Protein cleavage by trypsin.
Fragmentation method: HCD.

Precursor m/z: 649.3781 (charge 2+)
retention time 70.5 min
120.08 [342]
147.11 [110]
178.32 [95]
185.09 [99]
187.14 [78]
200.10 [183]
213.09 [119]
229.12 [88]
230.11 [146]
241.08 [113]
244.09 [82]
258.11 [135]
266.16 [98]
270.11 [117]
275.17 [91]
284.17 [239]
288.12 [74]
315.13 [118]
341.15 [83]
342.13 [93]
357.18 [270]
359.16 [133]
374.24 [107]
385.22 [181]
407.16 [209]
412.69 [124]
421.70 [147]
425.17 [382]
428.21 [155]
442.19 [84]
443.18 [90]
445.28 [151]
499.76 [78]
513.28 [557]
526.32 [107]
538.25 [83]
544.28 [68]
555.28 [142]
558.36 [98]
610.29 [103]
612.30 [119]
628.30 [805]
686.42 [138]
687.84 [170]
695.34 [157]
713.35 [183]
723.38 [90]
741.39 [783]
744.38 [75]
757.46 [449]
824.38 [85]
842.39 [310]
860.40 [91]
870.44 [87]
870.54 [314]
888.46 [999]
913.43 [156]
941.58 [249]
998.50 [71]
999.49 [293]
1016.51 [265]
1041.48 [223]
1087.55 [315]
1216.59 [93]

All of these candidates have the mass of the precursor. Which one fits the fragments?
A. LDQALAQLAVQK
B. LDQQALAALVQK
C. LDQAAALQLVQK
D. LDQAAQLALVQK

It is A, LDQALAQLAVQK. Matched fragment ions of the b and y series: 12 for A, 7 for B, 8 for C and 9 for D.

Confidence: almost certain
Explained peaks: 147.11 = y1, 229.12 = b2, 275.17 = y2, 357.18 = b3, 374.24 = y3, 428.21 = b4, 445.28 = y4, 558.36 = y5, 686.42 = y6, 757.46 = y7, 870.54 = y8, 941.58 = y9